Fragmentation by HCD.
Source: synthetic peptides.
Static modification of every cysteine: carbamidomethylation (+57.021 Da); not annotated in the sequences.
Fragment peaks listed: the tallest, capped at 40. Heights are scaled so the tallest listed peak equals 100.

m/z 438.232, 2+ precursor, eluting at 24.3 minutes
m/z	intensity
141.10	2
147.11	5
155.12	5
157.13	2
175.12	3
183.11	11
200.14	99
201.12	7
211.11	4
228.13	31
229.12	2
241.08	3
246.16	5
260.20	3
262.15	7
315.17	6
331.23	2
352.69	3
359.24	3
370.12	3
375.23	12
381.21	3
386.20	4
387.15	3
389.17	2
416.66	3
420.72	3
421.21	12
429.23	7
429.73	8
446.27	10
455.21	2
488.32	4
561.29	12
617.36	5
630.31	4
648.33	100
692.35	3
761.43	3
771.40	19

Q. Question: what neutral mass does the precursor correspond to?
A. 874.449 Da, from (m/z − 1.00728) × 2.

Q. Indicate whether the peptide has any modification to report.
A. No modifications to list.

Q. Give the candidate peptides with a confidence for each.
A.
1. NLSDSLAR: very high, 99%

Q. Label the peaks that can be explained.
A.
  175.12 y1
  246.16 y2
  359.24 y3
  446.27 y4
  561.29 y5
  648.33 y6
  381.21 y7(2+)
  228.13 b2
  315.17 b3
  630.31 b6
  211.11 b2-17
  200.14 a2
  429.23 parent-18(2+)
  183.11 int(LS-18)
  201.12 int(LS)
  429.73 parent-18(2+)+i

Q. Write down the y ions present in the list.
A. y1, y2, y3, y4, y5, y6 and y7.